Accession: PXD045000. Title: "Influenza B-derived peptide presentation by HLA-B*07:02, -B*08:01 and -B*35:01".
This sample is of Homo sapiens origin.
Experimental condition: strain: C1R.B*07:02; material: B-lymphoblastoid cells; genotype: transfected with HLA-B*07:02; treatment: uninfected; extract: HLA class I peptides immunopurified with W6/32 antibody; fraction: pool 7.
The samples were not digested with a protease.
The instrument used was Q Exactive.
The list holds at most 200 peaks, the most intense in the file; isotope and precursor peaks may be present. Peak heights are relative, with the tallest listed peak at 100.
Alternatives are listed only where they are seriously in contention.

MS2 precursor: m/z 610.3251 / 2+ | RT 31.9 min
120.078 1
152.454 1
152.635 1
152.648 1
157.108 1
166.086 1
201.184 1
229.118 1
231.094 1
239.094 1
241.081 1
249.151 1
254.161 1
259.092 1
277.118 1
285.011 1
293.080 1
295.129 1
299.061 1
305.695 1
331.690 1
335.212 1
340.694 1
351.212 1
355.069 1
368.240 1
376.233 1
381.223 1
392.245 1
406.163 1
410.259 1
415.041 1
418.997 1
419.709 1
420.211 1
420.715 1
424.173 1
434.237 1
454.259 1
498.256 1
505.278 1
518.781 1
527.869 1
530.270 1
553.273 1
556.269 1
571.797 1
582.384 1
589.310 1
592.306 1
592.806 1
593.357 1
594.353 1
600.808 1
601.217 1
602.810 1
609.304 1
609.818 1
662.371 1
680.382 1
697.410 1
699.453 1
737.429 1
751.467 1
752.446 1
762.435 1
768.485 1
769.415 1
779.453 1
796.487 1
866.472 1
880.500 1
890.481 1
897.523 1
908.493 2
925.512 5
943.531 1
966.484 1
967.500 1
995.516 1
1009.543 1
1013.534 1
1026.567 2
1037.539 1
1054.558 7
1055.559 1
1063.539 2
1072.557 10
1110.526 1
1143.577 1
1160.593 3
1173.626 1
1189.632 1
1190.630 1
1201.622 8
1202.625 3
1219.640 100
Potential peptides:
- RPRSISVEEF, probability 90%
Share of listed intensity explained: 79%; Bonds covered: 8 of 9; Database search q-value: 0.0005; Protein's organism: Homo sapiens; Order taken from the database: S4-I5
Assigned peaks: 120.078 [immonium F]; 166.086 [y1]; 254.161 [b2]; 277.118 [y2-H2O]; 295.129 [y2]; 305.695 [b5 2+]; 340.694 [b6-NH3 2+]; 392.245 [b3-H2O]; 406.163 [y3-H2O]; 410.259 [b3]; 424.173 [y3]; 454.259 [b8-H2O 2+]; 518.781 [b9-H2O 2+]; 593.357 [b5-NH3]; 680.382 [b6-NH3]; 697.410 [b6]; 768.485 [a7]; 779.453 [b7-NH3]; 796.487 [b7]; 897.523 [a8]; 908.493 [b8-NH3]; 925.512 [b8]; 966.484 [y8]; 1026.567 [a9]; 1037.539 [b9-NH3]; 1054.558 [b9]; 1055.559 [b9 iso1]; 1063.539 [y9]; 1219.640 [precursor]